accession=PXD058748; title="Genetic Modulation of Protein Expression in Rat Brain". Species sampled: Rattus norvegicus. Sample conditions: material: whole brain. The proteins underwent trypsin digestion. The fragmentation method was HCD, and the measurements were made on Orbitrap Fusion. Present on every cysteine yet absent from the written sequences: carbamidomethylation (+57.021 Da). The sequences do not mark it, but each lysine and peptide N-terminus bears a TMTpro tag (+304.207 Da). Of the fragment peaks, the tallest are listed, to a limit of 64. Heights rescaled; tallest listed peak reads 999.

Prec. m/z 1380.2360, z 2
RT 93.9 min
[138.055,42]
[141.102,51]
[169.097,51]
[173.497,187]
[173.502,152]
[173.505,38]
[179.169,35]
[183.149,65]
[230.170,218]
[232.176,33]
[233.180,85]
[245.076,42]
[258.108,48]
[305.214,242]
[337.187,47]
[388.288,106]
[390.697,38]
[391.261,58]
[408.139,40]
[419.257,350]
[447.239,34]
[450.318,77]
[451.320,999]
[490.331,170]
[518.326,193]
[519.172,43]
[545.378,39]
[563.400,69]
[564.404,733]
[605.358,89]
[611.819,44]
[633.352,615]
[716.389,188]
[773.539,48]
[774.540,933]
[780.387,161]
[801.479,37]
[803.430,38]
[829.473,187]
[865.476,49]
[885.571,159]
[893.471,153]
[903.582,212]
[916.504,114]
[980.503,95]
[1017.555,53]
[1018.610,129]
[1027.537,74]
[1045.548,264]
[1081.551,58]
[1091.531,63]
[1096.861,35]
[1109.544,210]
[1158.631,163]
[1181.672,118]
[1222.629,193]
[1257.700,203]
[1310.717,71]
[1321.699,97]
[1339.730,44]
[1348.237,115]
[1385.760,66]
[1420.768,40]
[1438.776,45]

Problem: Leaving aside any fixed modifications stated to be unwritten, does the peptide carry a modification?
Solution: Yes (oxidation on M4).

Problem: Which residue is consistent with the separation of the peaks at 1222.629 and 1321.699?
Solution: A gap of 99.070 fits valine (V), residue mass 99.068.

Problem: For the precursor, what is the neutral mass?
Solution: (m/z − 1.00728) × 2 = 2758.457 Da.

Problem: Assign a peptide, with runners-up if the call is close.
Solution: NVDM[+15.9949]LSELVQEYDEPILK
Estimated confidence: 99%
Other possibilities: nothing close

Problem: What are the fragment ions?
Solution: 245.08 int. DE, 258.11 int. QE, 305.21 intact tag, 391.26 a1, 408.14 int. EYD, 419.26 b1, 451.32 y1, 490.33 a2, 518.33 b2, 564.40 y2, 605.36 a3, 633.35 b3, 716.39 b4-CH4SO, 774.54 y4, 780.39 b4, 829.47 b5-CH4SO, 865.48 a5, 885.57 y5-H2O, 893.47 b5, 903.58 y5, 916.50 b6-CH4SO, 980.50 b6, 1018.61 y6, 1045.55 b7-CH4SO, 1081.55 a7, 1091.53 b7-H2O, 1109.54 b7, 1158.63 b8-CH4SO, 1181.67 y7, 1222.63 b8, 1257.70 b9-CH4SO, 1310.72 y8, 1321.70 b9, 1348.24 precursor-CH4SO++, 1385.76 b10-CH4SO, 1420.77 y9-H2O, 1438.78 y9

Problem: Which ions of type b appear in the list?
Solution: b1, b2, b3, b4, b5, b6, b7, b8 and b9.

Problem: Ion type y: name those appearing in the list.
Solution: y1, y2, y4, y5, y6, y7, y8 and y9.

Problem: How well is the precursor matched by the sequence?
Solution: Theory gives m/z 1380.2371; the error is then -0.8 ppm.